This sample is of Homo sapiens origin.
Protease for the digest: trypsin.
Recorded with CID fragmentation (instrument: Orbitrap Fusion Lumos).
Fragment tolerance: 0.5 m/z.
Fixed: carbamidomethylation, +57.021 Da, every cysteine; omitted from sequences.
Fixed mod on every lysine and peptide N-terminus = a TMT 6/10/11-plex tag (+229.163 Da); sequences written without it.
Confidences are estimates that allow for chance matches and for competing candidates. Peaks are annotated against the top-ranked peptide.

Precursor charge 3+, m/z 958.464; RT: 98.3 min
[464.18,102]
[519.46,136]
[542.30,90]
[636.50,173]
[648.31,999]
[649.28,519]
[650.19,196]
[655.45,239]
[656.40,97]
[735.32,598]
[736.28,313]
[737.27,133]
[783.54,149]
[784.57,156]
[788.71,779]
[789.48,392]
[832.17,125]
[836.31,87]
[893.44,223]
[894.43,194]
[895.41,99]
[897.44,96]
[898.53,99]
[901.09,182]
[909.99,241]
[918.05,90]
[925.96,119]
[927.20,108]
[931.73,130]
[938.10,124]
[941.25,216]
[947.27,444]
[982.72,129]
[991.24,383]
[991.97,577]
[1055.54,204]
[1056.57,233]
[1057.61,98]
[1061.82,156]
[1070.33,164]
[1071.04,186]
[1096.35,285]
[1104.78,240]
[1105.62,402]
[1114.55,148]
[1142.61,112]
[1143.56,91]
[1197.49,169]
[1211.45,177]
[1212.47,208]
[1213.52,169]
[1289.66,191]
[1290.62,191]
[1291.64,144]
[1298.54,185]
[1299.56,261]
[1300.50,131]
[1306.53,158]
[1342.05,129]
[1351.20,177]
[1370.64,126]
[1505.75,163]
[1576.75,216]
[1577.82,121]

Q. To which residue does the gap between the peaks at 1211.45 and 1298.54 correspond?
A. Gap 87.09: serine (S), residue mass 87.03.

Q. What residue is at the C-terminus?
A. Residue: arginine (R).

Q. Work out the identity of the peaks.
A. 464.18 -> y4+; 542.30 -> b4+; 648.31 -> y6+; 649.28 -> y6+ 13C; 655.45 -> b5+; 656.40 -> b5+ 13C; 735.32 -> y7+; 736.28 -> y7+ 13C; 783.54 -> b7+; 788.71 -> b15++; 832.17 -> b16++; 836.31 -> y8+; 893.44 -> y9+; 897.44 -> b8+; 909.99 -> y18++; 991.24 -> b19++; 1055.54 -> b10+; 1070.33 -> b21++; 1142.61 -> b11+; 1143.56 -> b11+ 13C; 1211.45 -> y12+; 1289.66 -> b12+; 1290.62 -> b12+ 13C; 1298.54 -> y13+

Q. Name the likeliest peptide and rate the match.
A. AAGLLGANSASFSQASGNM(+15.99)GTSPSSMAR
Est. probability: 0.99

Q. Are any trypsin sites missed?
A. No, none.

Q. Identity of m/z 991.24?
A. m/z 991.24 is labelled b19++, which refers to the first 19 residues (AAGLLGANSASFSQASGNM), charge 2+.

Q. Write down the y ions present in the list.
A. y4, y6, y7, y8, y9, y12, y13 and y18.

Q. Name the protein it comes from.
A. Decreased expression in renal and prostate cancer protein (DERPC, P0CG12), residues 281 to 308.